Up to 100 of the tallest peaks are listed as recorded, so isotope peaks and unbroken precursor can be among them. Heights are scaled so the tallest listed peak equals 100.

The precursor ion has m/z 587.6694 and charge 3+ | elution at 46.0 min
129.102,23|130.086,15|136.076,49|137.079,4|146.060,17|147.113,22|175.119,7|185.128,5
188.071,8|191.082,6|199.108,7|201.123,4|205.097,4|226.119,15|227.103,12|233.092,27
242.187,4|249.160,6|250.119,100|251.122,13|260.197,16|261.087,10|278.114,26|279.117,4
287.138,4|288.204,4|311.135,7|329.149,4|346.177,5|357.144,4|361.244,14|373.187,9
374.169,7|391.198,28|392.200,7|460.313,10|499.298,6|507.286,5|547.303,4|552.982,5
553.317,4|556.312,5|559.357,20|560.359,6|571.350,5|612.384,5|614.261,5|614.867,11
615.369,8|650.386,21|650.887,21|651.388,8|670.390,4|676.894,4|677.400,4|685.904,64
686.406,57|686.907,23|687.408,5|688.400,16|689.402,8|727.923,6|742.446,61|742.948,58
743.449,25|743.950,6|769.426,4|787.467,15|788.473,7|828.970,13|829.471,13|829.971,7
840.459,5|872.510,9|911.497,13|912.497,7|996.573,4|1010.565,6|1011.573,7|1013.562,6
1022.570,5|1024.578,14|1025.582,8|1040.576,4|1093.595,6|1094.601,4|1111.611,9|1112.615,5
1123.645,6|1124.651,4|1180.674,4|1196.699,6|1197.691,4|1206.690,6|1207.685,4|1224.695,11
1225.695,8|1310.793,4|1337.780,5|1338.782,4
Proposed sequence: NYLAASIRPVSEVTLK 0.99
Precursor mass error: +1.8 ppm; Explained intensity: 62%; Backbone bonds with an ion: 10 of 15; Source protein: Ribosome-recycling factor, mitochondrial (MRRF, Q96E11); Protein positions: 17-32; Precursor neutral mass: 1759.986 Da
Assigned peaks:
a2: 250.119
y13++: 685.904
y14++: 742.446
y14++ isotope: 742.948
y13++ isotope: 686.406
immonium Y: 136.076
b3: 391.198
b2: 278.114
y14++ 2nd isotope: 743.449
y1-H2O: 129.102
y13++ 2nd isotope: 686.907
y1: 147.113
y12++: 650.386
y12++ isotope: 650.887
y2: 260.197
y1-NH3: 130.086
y3: 361.244
a2 isotope: 251.122
y11++: 614.867
y4: 460.313
b2-NH3: 261.087
b3-H2O: 373.187
y8: 872.510
y11++ isotope: 615.369
y12++ 2nd isotope: 651.388
b3-NH3: 374.169
b3 isotope: 392.200
y14++ 3rd isotope: 743.950
y13++ 3rd isotope: 687.408
internal LA: 185.128
y10++: 571.350
y2-H2O: 242.187
immonium Y isotope: 137.079
y13-H2O++: 676.894
y13-H2O++ isotope: 677.400
internal SI: 201.123
b2 isotope: 279.117
Probable co-eluting peptide: ESGMNLNPEVEGTLIR (3+, m/z 586.96): y1 175.119, y2 288.204, y5 559.357, y6 688.400, y7 787.467, y9 1013.562

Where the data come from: Species sampled: Homo sapiens. Proteins were digested with trypsin. Fragmentation: HCD.